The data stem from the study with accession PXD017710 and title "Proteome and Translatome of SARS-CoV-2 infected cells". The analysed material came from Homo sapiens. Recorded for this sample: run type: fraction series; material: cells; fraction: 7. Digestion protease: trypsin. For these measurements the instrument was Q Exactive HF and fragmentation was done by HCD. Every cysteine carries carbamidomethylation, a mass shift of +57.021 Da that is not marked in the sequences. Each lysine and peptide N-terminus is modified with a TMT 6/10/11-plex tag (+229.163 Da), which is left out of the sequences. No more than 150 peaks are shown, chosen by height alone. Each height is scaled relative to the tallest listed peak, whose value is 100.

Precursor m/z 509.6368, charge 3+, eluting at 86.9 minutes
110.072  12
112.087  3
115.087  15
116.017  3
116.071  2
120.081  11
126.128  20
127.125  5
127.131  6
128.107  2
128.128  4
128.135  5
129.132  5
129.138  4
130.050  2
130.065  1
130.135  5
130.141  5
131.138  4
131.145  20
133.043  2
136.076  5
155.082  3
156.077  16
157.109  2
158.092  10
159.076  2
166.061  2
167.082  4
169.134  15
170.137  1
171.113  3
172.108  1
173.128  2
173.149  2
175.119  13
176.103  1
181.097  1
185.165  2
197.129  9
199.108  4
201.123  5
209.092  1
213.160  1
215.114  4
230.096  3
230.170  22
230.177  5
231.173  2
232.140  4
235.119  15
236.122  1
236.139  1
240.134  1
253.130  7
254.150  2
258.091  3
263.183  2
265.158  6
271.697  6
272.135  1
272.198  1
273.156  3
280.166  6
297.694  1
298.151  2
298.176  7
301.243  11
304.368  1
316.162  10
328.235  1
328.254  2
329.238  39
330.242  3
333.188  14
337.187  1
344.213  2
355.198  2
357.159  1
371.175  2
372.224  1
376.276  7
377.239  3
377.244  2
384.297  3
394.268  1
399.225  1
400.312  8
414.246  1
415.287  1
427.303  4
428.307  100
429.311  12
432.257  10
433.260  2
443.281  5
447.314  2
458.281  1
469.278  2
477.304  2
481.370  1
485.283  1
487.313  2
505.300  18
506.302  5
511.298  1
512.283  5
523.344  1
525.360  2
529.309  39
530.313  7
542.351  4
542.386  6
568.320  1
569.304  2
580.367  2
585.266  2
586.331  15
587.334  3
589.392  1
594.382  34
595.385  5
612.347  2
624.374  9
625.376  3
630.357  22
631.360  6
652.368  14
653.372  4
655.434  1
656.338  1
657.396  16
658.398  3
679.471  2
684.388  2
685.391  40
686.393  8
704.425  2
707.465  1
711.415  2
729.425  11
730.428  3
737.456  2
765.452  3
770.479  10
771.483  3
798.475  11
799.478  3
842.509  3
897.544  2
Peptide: VVPCLVTPVTGR (0.99)
PTMs: only the fixed ones
Precursor error: +2.1 ppm
Matched intensity: 66%
Cleavages seen: 11 of 11
Observed mass: 1525.889 Da
Order not fixed by the main ion series: none
Fragment ions: 175.119 y1 +R, 232.140 y2 +G, 333.188 y3 +T, 432.257 y4 +V, 529.309 y5 +P, 265.158 y5^2, 630.357 y6 +T, 729.425 y7 +V, 842.509 y8 +L, 329.238 b1 +V, 428.307 b2 +V, 525.360 b3 +P, 685.391 b4 +C, 798.475 b5 +L, 897.544 b6 +V, 157.109 y1-H2O, 158.092 y1-NH3, 215.114 y2-NH3, 316.162 y3-NH3, 414.246 y4-H2O, 511.298 y5-H2O, 512.283 y5-NH3, 612.347 y6-H2O, 711.415 y7-H2O, 301.243 a1, 400.312 a2, 657.396 a4, 770.479 a5, 159.076 int. TG, 169.134 int. VP-CO, 171.113 int. TP-CO, 173.128 int. VT-CO, 181.097 int. TP-H2O, 185.165 int. LV-CO, 197.129 int. VP, 199.108 int. TP, 201.123 int. VT, 213.160 int. LV, 230.096 int. PC-CO, 258.091 int. PC, 280.166 int. VTP-H2O, 298.176 int. VTP, 355.198 int. PVTG, 357.159 int. VPC, 371.175 int. PCL, 399.225 int. TPVT, 112.087 immonium R-NH3, 133.043 immonium C(cam), 230.170 tag ion, 126.128 reporter ion, 127.125 reporter ion, 127.131 reporter ion, 128.128 reporter ion, 128.135 reporter ion, 129.132 reporter ion, 129.138 reporter ion, 130.135 reporter ion, 130.141 reporter ion, 131.138 reporter ion, 131.145 reporter ion, 170.137 int. VP-CO 13C, 231.173 tag ion 13C, 330.242 b1 13C, 429.311 b2 13C, 433.260 y4 13C, 530.313 y5 13C, 631.360 y6 13C, 658.398 a4 13C, 686.393 b4 13C, 730.428 y7 13C, 771.483 a5 13C, 799.478 b5 13C